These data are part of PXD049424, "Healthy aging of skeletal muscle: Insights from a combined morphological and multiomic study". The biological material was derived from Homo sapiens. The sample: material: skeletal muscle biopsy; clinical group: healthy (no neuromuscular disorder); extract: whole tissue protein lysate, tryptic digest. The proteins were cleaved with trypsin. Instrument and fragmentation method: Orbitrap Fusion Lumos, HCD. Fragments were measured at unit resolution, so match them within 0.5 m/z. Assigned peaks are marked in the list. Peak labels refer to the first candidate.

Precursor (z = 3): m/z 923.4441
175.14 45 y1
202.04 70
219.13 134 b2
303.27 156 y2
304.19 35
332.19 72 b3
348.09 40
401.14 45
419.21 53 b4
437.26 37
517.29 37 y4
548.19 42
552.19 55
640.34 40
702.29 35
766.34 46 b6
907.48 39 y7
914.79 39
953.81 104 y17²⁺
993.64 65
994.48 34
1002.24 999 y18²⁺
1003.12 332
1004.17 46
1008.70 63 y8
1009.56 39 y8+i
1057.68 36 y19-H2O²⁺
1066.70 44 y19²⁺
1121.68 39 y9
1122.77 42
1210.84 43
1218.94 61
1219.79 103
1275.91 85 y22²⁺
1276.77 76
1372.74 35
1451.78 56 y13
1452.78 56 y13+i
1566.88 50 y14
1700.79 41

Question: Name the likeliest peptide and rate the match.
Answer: AM(ox)LSW(diox)EPPLEDGGSEITNYIVDKR
Match confidence: 90%

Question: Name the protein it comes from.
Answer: Titin (TTN, Q8WZ42), residues 20332 to 20355.

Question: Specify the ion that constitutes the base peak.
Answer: The signal at m/z 1002.24 corresponds to y18²⁺, namely the last 18 residues (PPLEDGGSEITNYIVDKR), charge 2+.

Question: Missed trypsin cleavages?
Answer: No cut occurred after K23, so the count is 1.

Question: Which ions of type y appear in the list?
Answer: y1, y2, y4, y7, y8, y9, y13, y14, y17, y18, y19 and y22.